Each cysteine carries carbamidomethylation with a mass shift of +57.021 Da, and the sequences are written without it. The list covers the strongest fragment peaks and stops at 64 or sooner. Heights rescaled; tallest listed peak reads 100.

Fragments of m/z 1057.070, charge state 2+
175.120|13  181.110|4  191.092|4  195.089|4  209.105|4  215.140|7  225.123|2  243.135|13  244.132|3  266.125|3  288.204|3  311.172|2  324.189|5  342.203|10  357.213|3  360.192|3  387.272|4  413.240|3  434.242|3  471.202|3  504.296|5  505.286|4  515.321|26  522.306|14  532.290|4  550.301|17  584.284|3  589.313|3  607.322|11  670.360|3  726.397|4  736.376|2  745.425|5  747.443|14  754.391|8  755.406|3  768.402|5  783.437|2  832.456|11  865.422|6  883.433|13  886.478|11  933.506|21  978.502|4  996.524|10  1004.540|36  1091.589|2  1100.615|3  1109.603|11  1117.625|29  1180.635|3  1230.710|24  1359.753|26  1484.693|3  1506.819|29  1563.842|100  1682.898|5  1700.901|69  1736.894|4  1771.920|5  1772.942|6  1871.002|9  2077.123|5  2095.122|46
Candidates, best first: {"ELVAHGFELLATSGTAEVLR": "99%"}
Matched intensity: 79% | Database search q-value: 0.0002 | Source protein: Carbamoyl phosphate synthase large chain (carB, A0ABY3ZFN0) | Residues: 981-1000 | Protein's organism: Streptomyces rimosus | Neutral mass: 2112.125 Da
Fragment annotation: 1563.84 y15 | 1700.90 y16 | 1004.54 y10 | 1117.63 y11 | 1506.82 y14 | 1359.75 y13 | 1230.71 y12 | 933.51 y9 | 550.30 b5 | 522.31 a5 | 243.14 b2 | 883.43 b8 | 175.12 y1 | 607.32 b6 | 1109.60 b10 | 832.46 y8 | 886.48 y17²⁺ | 996.52 b9 | 342.20 b3 | 1871.00 y18 | 754.39 b7 | 215.14 a2 | 865.42 b8-H2O | 324.19 b3-H2O | 1682.90 y16-H2O | 745.43 y7 | 387.27 y3 | 726.40 a7 | 209.11 internal AH | 532.29 b5-H2O | 978.50 b9-H2O | 195.09 internal HG | 181.11 internal AH-CO | 1180.64 b11 | 266.13 internal AHG | 589.31 b6-H2O | 413.24 b4 | 471.20 internal HGFE | 288.20 y2 | 1091.59 b10-H2O | 736.38 b7-H2O | 225.12 b2-H2O

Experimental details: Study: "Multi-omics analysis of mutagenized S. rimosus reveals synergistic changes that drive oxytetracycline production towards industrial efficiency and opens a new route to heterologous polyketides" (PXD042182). Sample organism: Streptomyces rimosus subsp. rimosus. The protease used was trypsin. The spectra were recorded on Q Exactive HF. Charge deconvolution was applied to those fragments whose charge was readable.